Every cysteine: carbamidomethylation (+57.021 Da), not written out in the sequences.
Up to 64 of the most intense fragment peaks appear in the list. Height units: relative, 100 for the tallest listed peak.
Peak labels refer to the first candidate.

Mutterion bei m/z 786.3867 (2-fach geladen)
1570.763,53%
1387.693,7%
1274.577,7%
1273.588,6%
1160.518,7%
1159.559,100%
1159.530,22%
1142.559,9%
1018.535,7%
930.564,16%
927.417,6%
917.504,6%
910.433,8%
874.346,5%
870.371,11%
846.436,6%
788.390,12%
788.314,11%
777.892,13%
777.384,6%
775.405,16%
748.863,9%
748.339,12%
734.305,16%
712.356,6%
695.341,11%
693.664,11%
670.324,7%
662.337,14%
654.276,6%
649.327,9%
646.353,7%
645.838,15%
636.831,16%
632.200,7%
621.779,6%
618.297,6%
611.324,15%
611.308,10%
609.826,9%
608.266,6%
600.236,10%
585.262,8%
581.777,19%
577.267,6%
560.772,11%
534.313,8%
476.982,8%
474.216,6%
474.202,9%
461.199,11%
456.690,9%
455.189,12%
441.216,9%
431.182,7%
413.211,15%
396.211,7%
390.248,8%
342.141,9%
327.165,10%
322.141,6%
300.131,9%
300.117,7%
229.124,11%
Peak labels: y6 (646.353); y7 (775.405); y8 (846.436); y11 (1159.559); y12^2 (636.831); b3 (300.131); b4 (413.211); b6 (611.308); parent-H2O^2 (777.384)
Assignment: NANLPTDAEATDLAR
How sure: 90%
Modified residues: none | Formula: C64H106N20O26 | Mass error: +0.1 ppm | Share of listed intensity explained: 25% | Species: Brucella abortus

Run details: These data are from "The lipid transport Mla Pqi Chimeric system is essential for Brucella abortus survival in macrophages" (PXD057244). The sample comes from Brucella abortus. Sample details: material: cell lysate; extract: Strep-tag affinity pull-down of MpcA (MagStrep XT beads). Peptides were produced with trypsin as the protease. Acquired on timsTOF Pro.